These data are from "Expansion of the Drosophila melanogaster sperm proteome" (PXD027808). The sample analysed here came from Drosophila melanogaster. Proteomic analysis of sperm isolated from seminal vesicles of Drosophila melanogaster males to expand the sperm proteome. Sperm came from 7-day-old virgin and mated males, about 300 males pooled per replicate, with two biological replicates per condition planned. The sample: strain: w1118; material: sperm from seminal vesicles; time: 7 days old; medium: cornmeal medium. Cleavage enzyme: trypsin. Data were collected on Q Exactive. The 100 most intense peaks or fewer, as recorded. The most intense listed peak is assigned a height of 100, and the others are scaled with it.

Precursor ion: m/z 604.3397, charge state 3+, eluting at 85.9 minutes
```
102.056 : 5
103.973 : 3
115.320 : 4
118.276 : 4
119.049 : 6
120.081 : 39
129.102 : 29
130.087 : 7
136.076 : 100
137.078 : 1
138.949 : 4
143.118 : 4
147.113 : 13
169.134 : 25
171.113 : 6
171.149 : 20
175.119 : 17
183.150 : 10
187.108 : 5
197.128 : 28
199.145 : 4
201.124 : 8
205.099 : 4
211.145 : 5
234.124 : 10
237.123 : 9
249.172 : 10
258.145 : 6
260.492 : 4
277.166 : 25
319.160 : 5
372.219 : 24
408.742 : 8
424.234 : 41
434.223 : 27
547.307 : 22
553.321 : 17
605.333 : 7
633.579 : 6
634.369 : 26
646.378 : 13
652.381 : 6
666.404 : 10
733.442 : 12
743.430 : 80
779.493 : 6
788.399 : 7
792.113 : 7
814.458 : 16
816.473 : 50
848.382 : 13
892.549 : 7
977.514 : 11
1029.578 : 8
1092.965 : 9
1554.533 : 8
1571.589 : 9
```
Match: [Delta:H(2)C(2)]-IHFPLVTYAPVISAEK (strong)
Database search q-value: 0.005
Order taken from the database: I1-H2, P4-L5, T7-Y8, S13-E15
Annotated peaks:
m/z 102.06: E immonium
m/z 120.08: F immonium
m/z 129.10: y1-18
m/z 130.09: y1-17
m/z 136.08: Y immonium
m/z 137.08: Y immonium M+1
m/z 147.11: y1
m/z 169.13: internal PV-28
m/z 183.15: internal PL-28
m/z 197.13: internal PV
m/z 201.12: internal VT
m/z 211.15: internal PL
m/z 249.17: a2
m/z 258.15: y2-18
m/z 277.17: b2
m/z 372.22: y7^2
m/z 408.74: b7-18^2
m/z 424.23: b3
m/z 434.22: y4
m/z 547.31: y5
m/z 634.37: b5
m/z 646.38: y6
m/z 733.44: b6
m/z 743.43: y7
m/z 814.46: y8
m/z 816.47: b7-18